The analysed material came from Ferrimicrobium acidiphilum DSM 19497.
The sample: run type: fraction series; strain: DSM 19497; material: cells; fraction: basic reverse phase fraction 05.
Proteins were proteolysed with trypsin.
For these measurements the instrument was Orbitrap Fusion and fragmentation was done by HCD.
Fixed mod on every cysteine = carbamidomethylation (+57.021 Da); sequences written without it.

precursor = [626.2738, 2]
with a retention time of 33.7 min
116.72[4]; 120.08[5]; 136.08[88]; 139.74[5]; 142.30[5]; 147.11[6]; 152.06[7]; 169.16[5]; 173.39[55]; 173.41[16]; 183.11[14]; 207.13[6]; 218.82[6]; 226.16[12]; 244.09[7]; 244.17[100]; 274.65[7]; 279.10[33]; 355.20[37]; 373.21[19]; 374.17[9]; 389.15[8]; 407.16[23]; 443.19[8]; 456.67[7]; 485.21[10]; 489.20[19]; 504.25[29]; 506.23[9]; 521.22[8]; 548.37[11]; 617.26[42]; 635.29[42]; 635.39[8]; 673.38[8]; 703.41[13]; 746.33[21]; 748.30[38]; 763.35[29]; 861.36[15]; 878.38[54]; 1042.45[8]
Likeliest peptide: [-17.0265]-QVYDQMMEPK
Assignment confidence: secure, 99%
Not ruled out: none
Mods: cyclisation to pyroglutamate on the N-terminus | Mass error: +1.5 ppm | Explained intensity: 76% | Bond coverage: 8 of 9 | Neutral mass: 1250.533 Da | Order not fixed by the main ion series: Q1-V2
Labelled peaks: imm Y (136.08), y1 (147.11), a2 (183.11), y2-H2O (226.16), DQ internal (244.09), y2 (244.17), YD internal (279.10), y3-H2O (355.20), y3 (373.21), b3 (374.17), YDQ internal (407.16), b4 (489.20), y4 (504.25), VYDQ internal (506.23), y8²⁺ (521.22), b5 (617.26), y5 (635.29), y6-NH3 (746.33), b6 (748.30), y6 (763.35), y7-NH3 (861.36), y7 (878.38)